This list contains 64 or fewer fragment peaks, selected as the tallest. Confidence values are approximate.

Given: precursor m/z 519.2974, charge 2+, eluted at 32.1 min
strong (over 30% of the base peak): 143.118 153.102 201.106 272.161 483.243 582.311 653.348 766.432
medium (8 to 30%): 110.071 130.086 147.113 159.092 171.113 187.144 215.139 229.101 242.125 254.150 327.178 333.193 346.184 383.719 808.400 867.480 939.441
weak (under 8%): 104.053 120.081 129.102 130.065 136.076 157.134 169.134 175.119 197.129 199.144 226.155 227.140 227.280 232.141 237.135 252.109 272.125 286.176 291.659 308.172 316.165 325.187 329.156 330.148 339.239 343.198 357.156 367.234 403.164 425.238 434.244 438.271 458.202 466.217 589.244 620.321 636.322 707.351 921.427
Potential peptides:
#1 GLTIAVHNGR | secure, 99%
Mods: none | Neutral mass: 1036.580 Da | Cleavage: one end was not made by the enzyme
Peak assignments: imm(H) (110.07); a2+ (143.12); b2-H2O+ (153.10); b2+ (171.11); y1+ (175.12); internal LT-CO (187.14); internal LT-H2O (197.13); internal LT (215.14); y2+ (232.14); internal VH (237.14); internal HN (252.11); b3-H2O+ (254.15); b3+ (272.16); internal TIA (286.18); y5++ (291.66); internal AVH (308.17); y6++ (327.18); y3-NH3+ (329.16); y3+ (346.18); b4-H2O+ (367.23); y7++ (383.72); y8-H2O++ (425.24); y8++ (434.24); b5-H2O+ (438.27); y4-NH3+ (466.22); y4+ (483.24); y5+ (582.31); y6-NH3+ (636.32); y6+ (653.35); y7+ (766.43); y8+ (867.48)

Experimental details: Proteins were proteolysed with trypsin. Fragmentation = HCD.